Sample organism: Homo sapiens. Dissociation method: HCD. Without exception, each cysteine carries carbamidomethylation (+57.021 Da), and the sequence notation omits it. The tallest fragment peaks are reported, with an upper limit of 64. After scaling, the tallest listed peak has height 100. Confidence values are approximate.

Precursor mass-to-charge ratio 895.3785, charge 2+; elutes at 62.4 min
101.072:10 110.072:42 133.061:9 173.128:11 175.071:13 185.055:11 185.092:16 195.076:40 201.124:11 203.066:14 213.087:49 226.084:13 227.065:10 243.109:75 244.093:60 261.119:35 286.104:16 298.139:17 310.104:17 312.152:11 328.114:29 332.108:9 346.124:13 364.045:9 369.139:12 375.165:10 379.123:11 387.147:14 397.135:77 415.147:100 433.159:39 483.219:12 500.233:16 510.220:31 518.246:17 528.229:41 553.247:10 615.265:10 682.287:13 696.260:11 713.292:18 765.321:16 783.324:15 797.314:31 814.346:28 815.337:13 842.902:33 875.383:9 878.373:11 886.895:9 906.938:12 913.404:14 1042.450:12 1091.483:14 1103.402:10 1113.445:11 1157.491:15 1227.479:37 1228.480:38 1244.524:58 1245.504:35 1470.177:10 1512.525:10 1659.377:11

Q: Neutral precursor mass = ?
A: 1788.742 Da, found by subtracting 1.00728 from the m/z and multiplying the difference by 2.

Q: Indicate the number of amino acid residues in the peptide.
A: Peptide length = 16 residues.

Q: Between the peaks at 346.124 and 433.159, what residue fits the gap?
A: The gap comes to 87.035. The residue that fits is serine (S), residue mass 87.032.

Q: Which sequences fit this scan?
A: ETDSLSDEVTHNSNQN [99%]

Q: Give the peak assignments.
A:
y1 133.06
y2 261.12
y3 375.17
y6 713.29
y7 814.35
y8 913.40
y9 1042.45
y10 1157.49
y11 1244.52
b3 346.12
b4 433.16
b14++ 765.32
y2-H2O 243.11
y2-NH3 244.09
y6-NH3 696.26
y7-NH3 797.31
y11-NH3 1227.48
b2-H2O 213.09
b3-H2O 328.11
b4-H2O 415.15
b5-H2O 528.23
b6-H2O 615.27
internal-SL-CO 173.13
internal-DS-CO 175.07
internal-DS-H2O 185.06
internal-SL 201.12
internal-DS 203.07
internal-SDE 332.11
imm Q 101.07
imm H 110.07
y11-NH3 isotope 1228.48

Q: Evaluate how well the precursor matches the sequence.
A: Compared with the calculated m/z (895.3772), the error amounts to +1.5 ppm.

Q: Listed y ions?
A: y1, y2, y3, y6, y7, y8, y9, y10 and y11.

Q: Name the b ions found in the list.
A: b3, b4 and b14.

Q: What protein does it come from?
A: Erbin (ERBIN, Q96RT1), residues 639 to 654.